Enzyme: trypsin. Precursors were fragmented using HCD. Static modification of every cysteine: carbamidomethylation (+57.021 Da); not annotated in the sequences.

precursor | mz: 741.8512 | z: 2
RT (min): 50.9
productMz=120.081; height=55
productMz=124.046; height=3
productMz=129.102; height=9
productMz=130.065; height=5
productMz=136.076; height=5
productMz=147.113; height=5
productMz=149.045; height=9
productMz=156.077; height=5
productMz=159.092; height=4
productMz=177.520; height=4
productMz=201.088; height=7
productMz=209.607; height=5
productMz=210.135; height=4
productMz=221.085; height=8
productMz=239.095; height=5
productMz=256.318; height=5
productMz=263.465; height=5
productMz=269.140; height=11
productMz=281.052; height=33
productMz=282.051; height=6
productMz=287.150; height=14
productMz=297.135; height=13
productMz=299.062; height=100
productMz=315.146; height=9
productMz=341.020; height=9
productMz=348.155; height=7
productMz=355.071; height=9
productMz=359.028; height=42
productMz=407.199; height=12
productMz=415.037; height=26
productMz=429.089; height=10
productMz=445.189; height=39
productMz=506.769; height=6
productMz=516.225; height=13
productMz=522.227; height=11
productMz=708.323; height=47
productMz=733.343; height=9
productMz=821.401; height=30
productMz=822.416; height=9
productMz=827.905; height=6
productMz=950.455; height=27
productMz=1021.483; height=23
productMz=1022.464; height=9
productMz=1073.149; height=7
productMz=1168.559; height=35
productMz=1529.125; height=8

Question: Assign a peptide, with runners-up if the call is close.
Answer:
#1 QWFAELSVDMEK	very strong, 99%

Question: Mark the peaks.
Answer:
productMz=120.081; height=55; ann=immonium F
productMz=124.046; height=3; ann=none
productMz=129.102; height=9; ann=y1-H2O
productMz=130.065; height=5; ann=none
productMz=136.076; height=5; ann=none
productMz=147.113; height=5; ann=y1
productMz=149.045; height=9; ann=none
productMz=156.077; height=5; ann=none
productMz=159.092; height=4; ann=immonium W
productMz=177.520; height=4; ann=none
productMz=201.088; height=7; ann=internal AE
productMz=209.607; height=5; ann=none
productMz=210.135; height=4; ann=none
productMz=221.085; height=8; ann=none
productMz=239.095; height=5; ann=none
productMz=256.318; height=5; ann=none
productMz=263.465; height=5; ann=none
productMz=269.140; height=11; ann=none
productMz=281.052; height=33; ann=none
productMz=282.051; height=6; ann=none
productMz=287.150; height=14; ann=a2
productMz=297.135; height=13; ann=b2-H2O
productMz=299.062; height=100; ann=none
productMz=315.146; height=9; ann=b2
productMz=341.020; height=9; ann=none
productMz=348.155; height=7; ann=internal FAE
productMz=355.071; height=9; ann=none
productMz=359.028; height=42; ann=none
productMz=407.199; height=12; ann=y3
productMz=415.037; height=26; ann=none
productMz=429.089; height=10; ann=none
productMz=445.189; height=39; ann=b3-NH3
productMz=506.769; height=6; ann=none
productMz=516.225; height=13; ann=b4-NH3
productMz=522.227; height=11; ann=y4
productMz=708.323; height=47; ann=y6
productMz=733.343; height=9; ann=prec-NH3++
productMz=821.401; height=30; ann=y7
productMz=822.416; height=9; ann=none
productMz=827.905; height=6; ann=none
productMz=950.455; height=27; ann=y8
productMz=1021.483; height=23; ann=y9
productMz=1022.464; height=9; ann=none
productMz=1073.149; height=7; ann=none
productMz=1168.559; height=35; ann=y10
productMz=1529.125; height=8; ann=none

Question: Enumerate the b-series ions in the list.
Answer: b2.